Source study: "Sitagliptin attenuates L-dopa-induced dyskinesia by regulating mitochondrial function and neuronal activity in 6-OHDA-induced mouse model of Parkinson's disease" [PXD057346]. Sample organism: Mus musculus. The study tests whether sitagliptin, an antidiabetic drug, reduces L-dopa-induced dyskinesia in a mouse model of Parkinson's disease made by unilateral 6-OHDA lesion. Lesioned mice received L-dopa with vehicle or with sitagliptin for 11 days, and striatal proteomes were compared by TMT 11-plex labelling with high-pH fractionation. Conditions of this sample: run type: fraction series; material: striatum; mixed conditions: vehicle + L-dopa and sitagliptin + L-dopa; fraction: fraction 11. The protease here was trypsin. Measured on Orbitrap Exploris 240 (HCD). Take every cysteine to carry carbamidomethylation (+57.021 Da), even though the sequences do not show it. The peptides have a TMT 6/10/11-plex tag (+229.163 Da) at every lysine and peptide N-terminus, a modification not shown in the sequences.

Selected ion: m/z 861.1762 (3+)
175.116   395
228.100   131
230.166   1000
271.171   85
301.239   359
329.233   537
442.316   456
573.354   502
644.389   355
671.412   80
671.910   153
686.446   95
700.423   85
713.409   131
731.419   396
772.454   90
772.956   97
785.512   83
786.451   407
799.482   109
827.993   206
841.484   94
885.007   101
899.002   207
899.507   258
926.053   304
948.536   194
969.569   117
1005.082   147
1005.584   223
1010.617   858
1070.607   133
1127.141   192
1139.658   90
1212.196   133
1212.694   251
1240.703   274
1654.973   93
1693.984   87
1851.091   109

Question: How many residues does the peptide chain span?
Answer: 20 residues long.

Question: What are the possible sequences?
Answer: VLMASPVGKTEPQVLATLLR (prob. 99%)

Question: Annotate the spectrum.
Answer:
ion	m/z
y1	175.12
cleaved tag	230.17
y2-NH3	271.17
a1	301.24
b1	329.23
b2	442.32
b3	573.35
b4	644.39
b9++	671.41
y6	686.45
b5-H2O	713.41
b5	731.42
y7	785.51
b11++	786.45
y12++	799.48
y13++	827.99
internal PVGKTE	841.48
b13++	899.00
b13++ 13C	899.51
y15++	926.05
b14++	948.54
y16++	969.57
b15++	1005.08
b15++ 13C	1005.58
y9	1010.62
y18++	1070.61
y19++	1127.14
y10	1139.66
y11	1240.70
y13	1654.97
y15	1851.09